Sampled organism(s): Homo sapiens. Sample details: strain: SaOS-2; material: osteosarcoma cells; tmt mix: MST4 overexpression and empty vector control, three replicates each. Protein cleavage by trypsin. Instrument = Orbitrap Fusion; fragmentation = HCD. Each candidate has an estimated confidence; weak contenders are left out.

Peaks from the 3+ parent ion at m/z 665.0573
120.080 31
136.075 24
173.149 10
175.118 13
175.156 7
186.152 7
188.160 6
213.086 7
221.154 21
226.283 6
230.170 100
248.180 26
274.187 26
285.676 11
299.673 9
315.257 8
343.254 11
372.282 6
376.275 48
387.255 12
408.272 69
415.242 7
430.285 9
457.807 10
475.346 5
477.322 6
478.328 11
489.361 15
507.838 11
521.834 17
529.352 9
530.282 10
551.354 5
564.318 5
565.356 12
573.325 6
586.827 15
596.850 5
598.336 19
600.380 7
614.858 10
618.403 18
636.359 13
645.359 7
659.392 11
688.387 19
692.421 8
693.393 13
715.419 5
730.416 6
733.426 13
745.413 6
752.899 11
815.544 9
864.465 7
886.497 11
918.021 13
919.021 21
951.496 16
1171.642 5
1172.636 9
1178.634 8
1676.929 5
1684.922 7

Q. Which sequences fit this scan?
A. (tmt)-LK(tmt)DVQSMDELK(tmt) [99%]

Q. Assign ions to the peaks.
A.
* 376.28 = y1
* 489.36 = y2
* 618.40 = y3
* 733.43 = y4
* 864.47 = y5
* 951.50 = y6
* 1178.63 = y8
* 343.25 = b1
* 815.54 = b3
* 408.27 = b3(2+)
* 457.81 = b4(2+)
* 521.83 = b5(2+)
* 565.36 = b6(2+)
* 688.39 = b8(2+)
* 752.90 = b9(2+)
* 600.38 = y3-18
* 715.42 = y4-18
* 315.26 = a1
* 659.39 = p-17(3+)
* 230.17 = tag ion

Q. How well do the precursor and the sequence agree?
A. From the calculated m/z, 665.0584, an error of -1.7 ppm follows.